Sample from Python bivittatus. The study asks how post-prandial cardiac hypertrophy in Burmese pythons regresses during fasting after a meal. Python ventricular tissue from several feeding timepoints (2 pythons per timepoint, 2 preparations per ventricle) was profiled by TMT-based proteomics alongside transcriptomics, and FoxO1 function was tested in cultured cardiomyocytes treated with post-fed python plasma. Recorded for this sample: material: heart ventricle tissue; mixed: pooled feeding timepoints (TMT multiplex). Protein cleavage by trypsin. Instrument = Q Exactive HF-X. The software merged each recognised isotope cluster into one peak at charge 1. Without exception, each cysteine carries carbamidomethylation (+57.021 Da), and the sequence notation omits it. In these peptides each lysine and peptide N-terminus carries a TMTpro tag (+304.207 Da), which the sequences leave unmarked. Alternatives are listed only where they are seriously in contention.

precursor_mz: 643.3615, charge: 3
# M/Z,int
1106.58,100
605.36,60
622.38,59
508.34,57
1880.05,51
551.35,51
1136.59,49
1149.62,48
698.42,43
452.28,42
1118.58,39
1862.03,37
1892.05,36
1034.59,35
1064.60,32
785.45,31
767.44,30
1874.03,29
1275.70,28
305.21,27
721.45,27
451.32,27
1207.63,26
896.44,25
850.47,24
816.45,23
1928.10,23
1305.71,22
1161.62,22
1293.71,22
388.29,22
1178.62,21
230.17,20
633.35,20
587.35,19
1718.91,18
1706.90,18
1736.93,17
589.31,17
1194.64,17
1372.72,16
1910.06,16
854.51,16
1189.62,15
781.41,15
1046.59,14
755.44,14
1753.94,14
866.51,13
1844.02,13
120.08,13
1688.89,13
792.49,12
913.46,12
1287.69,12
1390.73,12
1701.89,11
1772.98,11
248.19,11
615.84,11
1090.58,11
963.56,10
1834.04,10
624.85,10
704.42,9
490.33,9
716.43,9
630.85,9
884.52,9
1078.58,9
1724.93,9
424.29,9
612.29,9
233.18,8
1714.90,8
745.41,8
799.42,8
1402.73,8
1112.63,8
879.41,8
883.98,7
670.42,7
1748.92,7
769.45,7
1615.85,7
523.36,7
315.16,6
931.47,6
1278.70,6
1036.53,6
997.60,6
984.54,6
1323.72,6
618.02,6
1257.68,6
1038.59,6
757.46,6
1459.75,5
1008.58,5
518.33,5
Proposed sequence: FVFSVLDAVNGK, carrying an aluminium ion in place of three protons (+23.958 Da) at an undetermined site, 90%
Source protein: Malate dehydrogenase (MDH2, A0A9F2WB68) | Species: Python bivittatus | Neutral mass: 1927.063 Da
Peaks accounted for: 120.08 = immonium F | 305.21 = cleaved tag | 424.29 = a(1) | 451.32 = y(1) | 452.28 = b(1) | 490.33 = y(2)-H2O | 508.34 = y(2) | 523.36 = a(2) | 551.35 = b(2) | 605.36 = y(3)-NH3 | 622.38 = y(3) | 670.42 = a(3) | 698.42 = b(3) | 704.42 = y(4)-NH3 | 721.45 = y(4) | 757.46 = a(4) | 767.44 = b(4)-H2O | 785.45 = b(4) | 792.49 = y(5) | 866.51 = b(5)-H2O | 884.52 = b(5) | 913.46 = y(6)-H2O | 931.47 = y(6) | 997.60 = b(6) | 1118.58 = b(7)-H2O | 1136.59 = b(7) | 1189.62 = b(8)-H2O | 1207.63 = b(8) | 1402.73 = b(10)-H2O | 1459.75 = b(11)-H2O